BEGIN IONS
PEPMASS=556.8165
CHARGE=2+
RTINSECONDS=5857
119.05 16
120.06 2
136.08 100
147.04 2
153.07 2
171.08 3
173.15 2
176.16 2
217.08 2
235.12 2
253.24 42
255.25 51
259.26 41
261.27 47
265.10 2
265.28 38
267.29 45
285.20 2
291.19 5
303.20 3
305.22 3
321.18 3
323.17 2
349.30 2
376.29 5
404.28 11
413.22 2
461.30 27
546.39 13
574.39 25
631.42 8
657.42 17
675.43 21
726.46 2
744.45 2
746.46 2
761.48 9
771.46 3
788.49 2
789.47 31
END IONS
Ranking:
1. (tmtpro)-VGLTNYAA [0.95]
Calculated mass: 1111.6198 Da
Cleavages seen: 5 of 7
Measured neutral mass: 1111.618 Da
Peptide ends: one end was not made by the enzyme
Residues whose order the peaks leave open: Y6-A8
Labelled peaks: imm(Y) (136.08); b5 (789.47); b2 (461.30); b3 (574.39); b4 (675.43); b4-H2O (657.42); a3 (546.39); b1 (404.28); a5 (761.48); a1 (376.29); whole tag (305.22); b5-H2O (771.46)

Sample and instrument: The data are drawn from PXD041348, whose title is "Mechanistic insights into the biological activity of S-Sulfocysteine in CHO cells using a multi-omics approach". Origin (species): Cricetulus griseus. Recorded for this sample: run type: fraction series; strain: CHO-K1 GS; material: cells; extract: tryptic peptides, high pH reversed-phase fraction; fraction: fraction 2. Digestion: trypsin. MS/MS acquired on timsTOF Pro.